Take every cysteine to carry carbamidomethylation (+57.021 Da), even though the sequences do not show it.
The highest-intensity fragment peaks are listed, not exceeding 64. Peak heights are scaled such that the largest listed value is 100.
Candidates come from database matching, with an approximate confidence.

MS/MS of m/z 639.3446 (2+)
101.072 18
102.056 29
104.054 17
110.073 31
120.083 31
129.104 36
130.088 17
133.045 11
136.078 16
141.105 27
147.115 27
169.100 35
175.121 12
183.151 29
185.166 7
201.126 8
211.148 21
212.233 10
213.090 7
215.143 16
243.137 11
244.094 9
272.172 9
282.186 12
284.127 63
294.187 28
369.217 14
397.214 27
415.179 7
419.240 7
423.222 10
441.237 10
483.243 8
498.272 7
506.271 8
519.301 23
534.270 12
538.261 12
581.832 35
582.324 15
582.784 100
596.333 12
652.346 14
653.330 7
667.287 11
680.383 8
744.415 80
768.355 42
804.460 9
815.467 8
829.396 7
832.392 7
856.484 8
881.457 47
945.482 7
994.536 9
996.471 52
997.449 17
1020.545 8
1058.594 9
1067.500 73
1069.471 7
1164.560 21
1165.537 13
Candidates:
1. DPALHPFEVPR: 99%
Modified residues: none
Theoretical neutral mass: 1276.6564 Da
Precursor error: +14.3 ppm
Explained intensity: 33%
Bond coverage: 7 of 10
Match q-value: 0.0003
Protein: DDB1- and CUL4-associated factor 13 (DCAF13, Q9NV06)
Residues: 29-39
Measured neutral mass: 1276.675 Da
Specificity: one end was not made by the enzyme
Stretches of unproven order: P6-V9
Peak identities: imm. E (102.056), imm. H (110.073), imm. F (120.083), y1 (175.121), b2 (213.090), y2 (272.172), internal PAL (282.186), b3 (284.127), a4 (369.217), b4 (397.214), y7++ (441.237), b5 (534.270), y10++ (581.832), y6 (744.415), y7 (881.457), y8 (994.536)

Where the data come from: The sample was sourced from Homo sapiens. The digestion used trypsin. Run on Q Exactive, fragmented with HCD.